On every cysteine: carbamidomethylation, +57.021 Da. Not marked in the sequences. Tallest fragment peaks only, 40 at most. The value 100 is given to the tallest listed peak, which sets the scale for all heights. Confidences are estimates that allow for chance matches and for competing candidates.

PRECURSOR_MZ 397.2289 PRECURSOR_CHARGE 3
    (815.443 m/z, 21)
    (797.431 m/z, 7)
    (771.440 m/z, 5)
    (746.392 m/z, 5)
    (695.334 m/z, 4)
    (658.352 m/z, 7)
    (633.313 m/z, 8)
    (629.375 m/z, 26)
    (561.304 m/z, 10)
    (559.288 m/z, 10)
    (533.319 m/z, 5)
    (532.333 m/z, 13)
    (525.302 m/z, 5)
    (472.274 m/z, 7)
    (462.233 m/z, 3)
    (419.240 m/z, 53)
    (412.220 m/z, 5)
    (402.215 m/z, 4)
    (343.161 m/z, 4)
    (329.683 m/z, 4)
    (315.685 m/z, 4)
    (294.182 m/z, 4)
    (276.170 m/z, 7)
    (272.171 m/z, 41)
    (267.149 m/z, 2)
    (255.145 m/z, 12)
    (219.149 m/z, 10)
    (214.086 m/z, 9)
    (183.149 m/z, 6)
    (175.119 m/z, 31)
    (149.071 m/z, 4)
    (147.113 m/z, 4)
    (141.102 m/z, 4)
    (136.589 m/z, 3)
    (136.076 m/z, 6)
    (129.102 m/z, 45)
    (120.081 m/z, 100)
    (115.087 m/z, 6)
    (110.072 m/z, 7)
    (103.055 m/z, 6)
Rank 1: VFKGEPLFPR
Confidence in the match: very strong
PTMs: none
Elemental formula: C58H88N14O13
Monoisotopic mass: 1188.6655 Da
Mass error: -0.6 ppm
Intensity explained: 72%
Protein match: Methionine--tRNA ligase (metG, Q181D9)
Protein positions: 501-510
Precursor neutral mass: 1188.665 Da
Peak identities:
    (815.443 m/z, 21) [y7]
    (797.431 m/z, 7) [y7-H2O]
    (771.440 m/z, 5) [b7]
    (746.392 m/z, 5) [n/a]
    (695.334 m/z, 4) [n/a]
    (658.352 m/z, 7) [b6]
    (633.313 m/z, 8) [n/a]
    (629.375 m/z, 26) [y5]
    (561.304 m/z, 10) [b5]
    (559.288 m/z, 10) [n/a]
    (533.319 m/z, 5) [n/a]
    (532.333 m/z, 13) [y4]
    (525.302 m/z, 5) [n/a]
    (472.274 m/z, 7) [y8++]
    (462.233 m/z, 3) [internal-FKGE]
    (419.240 m/z, 53) [y3]
    (412.220 m/z, 5) [internal-KGEP]
    (402.215 m/z, 4) [y3-NH3]
    (343.161 m/z, 4) [n/a]
    (329.683 m/z, 4) [b6++]
    (315.685 m/z, 4) [n/a]
    (294.182 m/z, 4) [n/a]
    (276.170 m/z, 7) [internal-FK]
    (272.171 m/z, 41) [y2]
    (267.149 m/z, 2) [n/a]
    (255.145 m/z, 12) [y2-NH3]
    (219.149 m/z, 10) [a2]
    (214.086 m/z, 9) [n/a]
    (183.149 m/z, 6) [n/a]
    (175.119 m/z, 31) [y1]
    (149.071 m/z, 4) [n/a]
    (147.113 m/z, 4) [n/a]
    (141.102 m/z, 4) [n/a]
    (136.589 m/z, 3) [y2++]
    (136.076 m/z, 6) [n/a]
    (129.102 m/z, 45) [n/a]
    (120.081 m/z, 100) [immonium F]
    (115.087 m/z, 6) [n/a]
    (110.072 m/z, 7) [n/a]
    (103.055 m/z, 6) [n/a]

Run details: Species: Clostridioides difficile 630. The sample: strain: 630; material: spores; extract: total spore proteins, urea 8 M. The digest was prepared with trypsin. MS instrument: Q Exactive HF | fragmentation: HCD.